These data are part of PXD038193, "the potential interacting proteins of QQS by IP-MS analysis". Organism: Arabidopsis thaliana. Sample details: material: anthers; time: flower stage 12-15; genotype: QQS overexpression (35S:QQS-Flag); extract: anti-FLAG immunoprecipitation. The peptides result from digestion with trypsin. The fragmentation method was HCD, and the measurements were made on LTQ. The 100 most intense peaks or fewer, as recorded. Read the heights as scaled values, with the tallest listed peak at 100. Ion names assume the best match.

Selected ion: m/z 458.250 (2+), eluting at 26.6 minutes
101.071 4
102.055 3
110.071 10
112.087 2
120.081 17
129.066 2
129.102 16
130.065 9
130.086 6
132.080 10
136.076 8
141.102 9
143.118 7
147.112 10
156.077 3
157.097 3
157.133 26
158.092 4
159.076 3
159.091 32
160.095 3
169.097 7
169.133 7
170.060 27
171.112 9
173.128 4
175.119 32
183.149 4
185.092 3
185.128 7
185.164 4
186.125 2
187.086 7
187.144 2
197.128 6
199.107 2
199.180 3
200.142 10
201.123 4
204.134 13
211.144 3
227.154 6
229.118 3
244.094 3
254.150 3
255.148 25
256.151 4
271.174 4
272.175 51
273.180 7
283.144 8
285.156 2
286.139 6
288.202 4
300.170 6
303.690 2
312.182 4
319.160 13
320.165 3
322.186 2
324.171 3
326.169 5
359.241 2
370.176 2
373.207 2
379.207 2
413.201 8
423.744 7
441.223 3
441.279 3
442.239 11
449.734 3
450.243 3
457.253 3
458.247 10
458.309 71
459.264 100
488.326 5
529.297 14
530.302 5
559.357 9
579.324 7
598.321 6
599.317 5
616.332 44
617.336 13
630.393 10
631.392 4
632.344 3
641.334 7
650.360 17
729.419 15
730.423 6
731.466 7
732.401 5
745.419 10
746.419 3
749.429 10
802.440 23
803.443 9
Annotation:
147.11	y1
204.13	y2
319.16	y3
529.30	y5
616.33	y6
729.42	y7
300.17	b2
129.10	y1-H2O
130.09	y1-NH3
186.13	y2-H2O
598.32	y6-H2O
579.32	b5-H2O
272.18	a2
449.73	p-NH3++
458.25	p++
286.14	internal-IDG
326.17	internal-PID
413.20	internal-SPID
159.09	imm W
160.10	imm W M+1
273.18	a2 M+1
320.17	y3 M+1
530.30	y5 M+1
617.34	y6 M+1
730.42	y7 M+1
Plausible peptides:
- WISPIDGK, confident
Backbone bonds with an ion: 6 of 7
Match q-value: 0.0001
Observed mass: 914.485 Da